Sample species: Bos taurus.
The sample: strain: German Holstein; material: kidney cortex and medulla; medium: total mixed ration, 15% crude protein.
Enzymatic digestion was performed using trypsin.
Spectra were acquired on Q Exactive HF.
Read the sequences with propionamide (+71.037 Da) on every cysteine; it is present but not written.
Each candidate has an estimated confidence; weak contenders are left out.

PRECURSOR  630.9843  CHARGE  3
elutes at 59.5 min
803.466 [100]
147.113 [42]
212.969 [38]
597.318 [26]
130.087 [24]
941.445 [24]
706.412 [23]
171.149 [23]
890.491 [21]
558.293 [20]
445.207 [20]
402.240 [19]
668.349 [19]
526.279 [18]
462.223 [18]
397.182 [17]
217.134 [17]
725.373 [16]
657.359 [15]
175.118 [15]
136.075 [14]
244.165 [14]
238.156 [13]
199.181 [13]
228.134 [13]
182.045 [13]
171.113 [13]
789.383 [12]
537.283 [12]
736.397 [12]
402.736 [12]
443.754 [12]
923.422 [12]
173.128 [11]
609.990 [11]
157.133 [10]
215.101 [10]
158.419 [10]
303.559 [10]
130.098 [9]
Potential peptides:
  AFHGLAAGTDM(ox)PFAEIVK (confidence 0.90)
Mods: oxidation on M11
Chemical formula: C86H131N21O25S
Mass error: -1.8 ppm
Share of listed intensity explained: 53%
Protein's organism: Bos taurus
Order not fixed by the main ion series: A1-L5, T9-D10, F13-V17
Fragment annotation:
m/z 130.09: y1-NH3
m/z 147.11: y1
m/z 171.11: int GL
m/z 402.24: y7++
m/z 445.21: int PFAE
m/z 462.22: b10-H2O++
m/z 526.28: b5
m/z 558.29: int PFAEI
m/z 597.32: b6
m/z 657.36: int PFAEIV
m/z 668.35: b7
m/z 706.41: y6
m/z 725.37: b8
m/z 803.47: y7
m/z 941.45: b10